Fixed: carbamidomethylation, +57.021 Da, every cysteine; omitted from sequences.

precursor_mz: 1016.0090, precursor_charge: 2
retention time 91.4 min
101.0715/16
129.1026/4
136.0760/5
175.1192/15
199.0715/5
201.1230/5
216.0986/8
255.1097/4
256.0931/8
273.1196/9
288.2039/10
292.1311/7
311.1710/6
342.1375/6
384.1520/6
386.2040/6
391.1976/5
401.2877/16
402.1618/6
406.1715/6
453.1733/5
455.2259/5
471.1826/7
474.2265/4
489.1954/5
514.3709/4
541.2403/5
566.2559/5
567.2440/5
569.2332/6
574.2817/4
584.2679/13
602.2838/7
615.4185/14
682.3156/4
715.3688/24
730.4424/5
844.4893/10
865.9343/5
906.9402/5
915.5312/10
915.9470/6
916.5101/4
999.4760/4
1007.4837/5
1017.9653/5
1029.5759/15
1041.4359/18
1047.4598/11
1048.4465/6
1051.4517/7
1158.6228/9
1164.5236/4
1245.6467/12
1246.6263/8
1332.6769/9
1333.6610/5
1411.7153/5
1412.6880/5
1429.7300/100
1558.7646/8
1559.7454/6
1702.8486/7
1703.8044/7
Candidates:
  LSQGSEPSSENANDTIILR | high, 99%
Mods: none
Elemental formula: C83H139N25O34
Calculated mass: 2029.9916 Da
Backbone bonds with an ion: 16 of 18
Protein: RNA-binding protein 10 (RBM10, P98175)
Taxon: Homo sapiens
Neutral mass: 2030.003 Da
Peak identities: 101.0715: imm(Q) | 175.1192: y1 | 201.1230: b2 | 216.0986: int(SQ) | 255.1097: int(SQG-H2O) | 273.1196: int(SQG) | 288.2039: y2 | 311.1710: b3-H2O | 386.2040: b4 | 401.2877: y3 | 402.1618: int(QGSE) | 455.2259: b5-H2O | 514.3709: y4 | 574.2817: a6 | 584.2679: b6-H2O | 602.2838: b6 | 615.4185: y5 | 715.3688: y13++ | 730.4424: y6 | 844.4893: y7 | 906.9402: y17-H2O++ | 915.5312: y8 | 915.9470: y17++ | 1007.4837: prec-NH3++ | 1029.5759: y9 | 1158.6228: y10 | 1245.6467: y11 | 1332.6769: y12 | 1411.7153: y13-H2O | 1412.6880: y13-NH3 | 1429.7300: y13 | 1558.7646: y14

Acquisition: Sampled organism(s): Homo sapiens. Recorded for this sample: material: cultured cells; method: SILAC triplex (light, medium, heavy), Q Exactive HCD DDA; mixed cell types: embryonic stem cells, embryonic stem cell-derived MSC, bone marrow-derived MSC; extract: chromatin-bound protein fraction; fraction: 1. Tandem mass spectra were obtained by HCD.